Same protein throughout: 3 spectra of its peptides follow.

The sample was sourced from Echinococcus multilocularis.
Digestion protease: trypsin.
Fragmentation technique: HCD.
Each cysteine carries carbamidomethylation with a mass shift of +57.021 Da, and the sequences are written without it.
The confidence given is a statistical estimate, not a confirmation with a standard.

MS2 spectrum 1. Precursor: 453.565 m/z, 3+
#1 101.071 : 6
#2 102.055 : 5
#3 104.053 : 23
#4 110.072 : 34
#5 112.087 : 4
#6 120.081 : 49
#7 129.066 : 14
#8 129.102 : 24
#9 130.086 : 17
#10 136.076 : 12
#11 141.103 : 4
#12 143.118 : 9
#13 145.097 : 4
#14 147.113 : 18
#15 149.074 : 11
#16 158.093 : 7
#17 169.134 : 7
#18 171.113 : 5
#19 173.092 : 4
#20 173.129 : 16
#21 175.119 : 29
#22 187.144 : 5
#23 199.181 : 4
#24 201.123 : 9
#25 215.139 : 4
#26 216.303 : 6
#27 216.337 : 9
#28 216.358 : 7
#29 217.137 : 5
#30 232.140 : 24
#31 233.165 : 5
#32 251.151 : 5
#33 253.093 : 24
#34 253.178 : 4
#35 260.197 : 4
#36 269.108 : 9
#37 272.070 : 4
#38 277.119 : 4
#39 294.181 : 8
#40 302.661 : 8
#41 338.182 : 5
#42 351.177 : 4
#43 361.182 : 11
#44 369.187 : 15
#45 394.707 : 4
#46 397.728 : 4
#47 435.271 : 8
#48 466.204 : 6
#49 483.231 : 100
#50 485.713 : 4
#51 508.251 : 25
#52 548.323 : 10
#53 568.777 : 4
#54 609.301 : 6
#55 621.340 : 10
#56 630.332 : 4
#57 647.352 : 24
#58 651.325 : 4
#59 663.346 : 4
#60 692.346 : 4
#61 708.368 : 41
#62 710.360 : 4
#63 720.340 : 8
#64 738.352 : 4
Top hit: RPDNPASLFEGR
Confidence: secure, 99%
Marked peaks:
483.231 b(4)
120.081 immonium F
708.368 y(6)
175.119 y(1)
508.251 y(4)
232.140 y(2)
173.129 int SL-CO
369.187 b(3)
361.182 y(3)
621.340 y(5)
201.123 int SL
302.661 y(5)-NH3 2+
720.340 b(7)-H2O
158.093 y(1)-NH3
466.204 b(4)-NH3
102.055 immonium E
277.119 int FE
710.360 a(7)
651.325 b(6)
112.087 immonium R-NH3
738.352 b(7)
351.177 b(3)-H2O

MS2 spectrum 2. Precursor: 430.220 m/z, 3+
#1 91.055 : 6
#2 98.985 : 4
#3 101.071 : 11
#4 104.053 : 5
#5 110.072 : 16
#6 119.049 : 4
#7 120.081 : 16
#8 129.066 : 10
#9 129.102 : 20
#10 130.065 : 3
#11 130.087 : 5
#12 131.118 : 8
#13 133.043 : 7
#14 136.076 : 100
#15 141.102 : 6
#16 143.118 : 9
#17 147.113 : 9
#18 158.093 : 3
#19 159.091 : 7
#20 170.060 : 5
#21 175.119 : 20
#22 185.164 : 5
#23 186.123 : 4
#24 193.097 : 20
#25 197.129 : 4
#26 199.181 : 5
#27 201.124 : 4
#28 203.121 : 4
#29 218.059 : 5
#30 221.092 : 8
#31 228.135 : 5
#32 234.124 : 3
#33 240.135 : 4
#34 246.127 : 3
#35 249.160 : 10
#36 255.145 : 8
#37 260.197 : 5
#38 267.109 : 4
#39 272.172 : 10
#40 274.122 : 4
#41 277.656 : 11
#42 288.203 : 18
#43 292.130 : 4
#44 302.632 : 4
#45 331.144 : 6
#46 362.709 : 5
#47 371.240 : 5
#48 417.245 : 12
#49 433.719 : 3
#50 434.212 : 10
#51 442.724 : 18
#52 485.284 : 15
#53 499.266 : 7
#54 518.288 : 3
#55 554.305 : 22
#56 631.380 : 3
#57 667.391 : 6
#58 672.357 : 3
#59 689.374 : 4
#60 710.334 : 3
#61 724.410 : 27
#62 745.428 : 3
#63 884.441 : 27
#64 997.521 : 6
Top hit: AGYLCGLHELR
Confidence: secure, 99%
Marked peaks:
136.076 immonium Y
724.410 y(6)
884.441 y(7)
554.305 y(4)
175.119 y(1)
193.097 int GY-CO
442.724 y(7) 2+
288.203 y(2)
110.072 immonium H
417.245 y(3)
277.656 y(4) 2+
101.071 a(2)
129.066 b(2)
434.212 y(7)-NH3 2+
221.092 int GY
133.043 immonium C(cam)
499.266 y(8) 2+
331.144 int LCG
997.521 y(8)
667.391 y(5)
218.059 int CG
362.709 y(6) 2+
267.109 int HE
292.130 b(3)
274.122 b(3)-H2O
433.719 y(7)-H2O 2+
158.093 y(1)-NH3

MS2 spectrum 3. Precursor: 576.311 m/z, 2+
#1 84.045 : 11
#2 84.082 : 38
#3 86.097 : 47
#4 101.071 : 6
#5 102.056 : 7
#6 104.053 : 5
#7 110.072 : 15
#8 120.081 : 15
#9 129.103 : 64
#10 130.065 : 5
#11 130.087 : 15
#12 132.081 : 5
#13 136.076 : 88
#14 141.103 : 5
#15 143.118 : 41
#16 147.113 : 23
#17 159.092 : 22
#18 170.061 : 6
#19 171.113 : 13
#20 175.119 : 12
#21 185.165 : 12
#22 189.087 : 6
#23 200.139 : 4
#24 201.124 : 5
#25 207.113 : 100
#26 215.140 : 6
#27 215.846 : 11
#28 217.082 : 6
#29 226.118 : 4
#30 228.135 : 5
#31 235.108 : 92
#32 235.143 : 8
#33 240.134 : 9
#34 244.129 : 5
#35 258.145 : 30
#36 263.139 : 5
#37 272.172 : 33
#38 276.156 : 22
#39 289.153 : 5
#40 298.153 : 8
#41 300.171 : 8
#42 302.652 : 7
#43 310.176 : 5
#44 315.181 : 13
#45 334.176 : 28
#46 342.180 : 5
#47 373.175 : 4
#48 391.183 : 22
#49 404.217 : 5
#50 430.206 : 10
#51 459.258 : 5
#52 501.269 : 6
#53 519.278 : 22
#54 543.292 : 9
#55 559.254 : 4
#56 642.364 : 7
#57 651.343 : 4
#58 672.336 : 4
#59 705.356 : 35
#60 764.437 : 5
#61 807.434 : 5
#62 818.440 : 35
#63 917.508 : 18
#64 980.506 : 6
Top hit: AYVLWKDEK
Confidence: secure, 99%
Marked peaks:
207.113 a(2)
235.108 b(2)
136.076 immonium Y
129.103 y(1)-H2O
86.097 immonium L/I
84.082 immonium K-NH3
818.440 y(6)
705.356 y(5)
258.145 y(2)-H2O
334.176 b(3)
147.113 y(1)
276.156 y(2)
519.278 y(4)
159.092 immonium W
391.183 y(3)
917.508 y(7)
130.087 y(1)-NH3
315.181 int WK
84.045 immonium E-H2O
430.206 int WKD
543.292 int LWKD
300.171 int LW
235.143 int YV-CO
102.056 immonium E
501.269 y(4)-H2O
263.139 int YV
244.129 int KD
459.258 y(7) 2+
373.175 y(3)-H2O
559.254 int WKDE

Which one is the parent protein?
Lancl1 protein (A0A068Y2D6).

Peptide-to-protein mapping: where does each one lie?
AGYLCGLHELR (170-180), AYVLWKDEK (310-318), RPDNPASLFEGR (387-398).

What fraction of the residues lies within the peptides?
Sequence coverage: 32/425 residues, 8%.